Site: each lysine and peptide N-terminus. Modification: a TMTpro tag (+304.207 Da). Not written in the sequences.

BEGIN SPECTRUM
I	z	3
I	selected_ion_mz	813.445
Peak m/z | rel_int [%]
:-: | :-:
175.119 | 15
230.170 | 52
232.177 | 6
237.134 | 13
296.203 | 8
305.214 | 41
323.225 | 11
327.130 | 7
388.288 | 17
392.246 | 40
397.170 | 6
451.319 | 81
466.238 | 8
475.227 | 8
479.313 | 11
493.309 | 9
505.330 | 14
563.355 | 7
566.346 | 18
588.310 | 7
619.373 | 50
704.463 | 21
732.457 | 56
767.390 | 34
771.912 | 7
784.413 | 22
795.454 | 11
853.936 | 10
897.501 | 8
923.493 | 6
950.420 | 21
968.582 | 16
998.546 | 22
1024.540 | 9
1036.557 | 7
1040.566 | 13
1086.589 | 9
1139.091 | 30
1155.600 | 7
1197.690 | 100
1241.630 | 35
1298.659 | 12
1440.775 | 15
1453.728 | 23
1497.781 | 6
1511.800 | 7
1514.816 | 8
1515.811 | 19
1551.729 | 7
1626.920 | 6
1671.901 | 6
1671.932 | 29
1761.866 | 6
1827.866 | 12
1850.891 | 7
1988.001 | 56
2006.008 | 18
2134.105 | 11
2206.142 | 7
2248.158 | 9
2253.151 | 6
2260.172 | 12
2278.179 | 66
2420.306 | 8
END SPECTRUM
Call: SINLPRPDNETLW[Dioxidation]DK
Confidence in the match: good, 90%
Other candidates: none close
Mods: dioxidation on W13
Formula: C95[13C]14H174N24[15N]4O34
Calculated monoisotopic mass: 2437.3098 Da
Share of listed intensity explained: 54%
Bond coverage: 11 of 14
Protein: Phosphorylase b kinase regulatory subunit beta (Phkb, Q7TSH2)
Protein positions: 26-40
Organism: Mus musculus
Precursor neutral mass: 2437.313 Da
Fragment matches: 1197.690 b_8+, 451.319 y_1+, 732.457 b_4+, 1988.001 b_14+, 619.373 b_3+, 305.214 whole tag, 392.246 b_1+, 1241.630 y_7+, 767.390 y_3-NH3+, 998.546 y_5+, 784.413 y_3+, 704.463 a_4+, 566.346 y_2+, 968.582 b_6-NH3+, 1440.775 b_10+, 505.330 b_2+, 853.936 y_11++, 493.309 b_6++, 466.238 int PRPD, 897.501 y_4+, 327.130 int PDN

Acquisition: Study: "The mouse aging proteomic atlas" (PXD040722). The sample comes from Mus musculus. Sample conditions: strain: C57BL/6J; genotype: wild type; mixed in run: ages 6, 15, 24 and 30 months. Digest: trypsin. The mass spectrometer was Orbitrap Fusion Lumos.